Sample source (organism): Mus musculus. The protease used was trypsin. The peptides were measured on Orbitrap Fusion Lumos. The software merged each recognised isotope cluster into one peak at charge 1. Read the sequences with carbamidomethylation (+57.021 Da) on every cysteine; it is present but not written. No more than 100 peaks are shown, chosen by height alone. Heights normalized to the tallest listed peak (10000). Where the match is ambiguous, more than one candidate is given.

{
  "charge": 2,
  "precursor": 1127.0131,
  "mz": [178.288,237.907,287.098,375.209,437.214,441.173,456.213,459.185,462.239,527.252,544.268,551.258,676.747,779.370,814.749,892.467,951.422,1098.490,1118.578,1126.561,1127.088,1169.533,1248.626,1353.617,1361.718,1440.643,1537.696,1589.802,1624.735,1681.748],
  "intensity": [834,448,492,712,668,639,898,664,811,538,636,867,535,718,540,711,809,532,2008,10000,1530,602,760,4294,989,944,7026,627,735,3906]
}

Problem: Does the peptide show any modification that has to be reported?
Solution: No modifications to list.

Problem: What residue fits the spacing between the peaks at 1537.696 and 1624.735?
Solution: Difference 87.039, in line with serine (S) (residue mass 87.032).

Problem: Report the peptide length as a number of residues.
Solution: Its length is 22 residues.

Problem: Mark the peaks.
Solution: 375.209 -> y3+ | 462.239 -> y4+ | 951.422 -> y8+ | 1098.490 -> y9+ | 1169.533 -> y10+ | 1353.617 -> y12+ | 1440.643 -> y13+ | 1537.696 -> y14+ | 1624.735 -> y15+ | 1681.748 -> y16+ | 459.185 -> b5+ | 441.173 -> b5-H2O+ | 287.098 -> int GND

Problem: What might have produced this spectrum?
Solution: ATGNDIGSPSPSAFCDLTSPMK
Chance of being right: 99%
Other possibilities: none in contention

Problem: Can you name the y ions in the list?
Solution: y3, y4, y8, y9, y10, y12, y13, y14, y15 and y16.

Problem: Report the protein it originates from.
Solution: Ubiquitin carboxyl-terminal hydrolase 36 (Usp36, B1AQJ2), residues 698 to 719.

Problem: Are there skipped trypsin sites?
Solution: None were missed.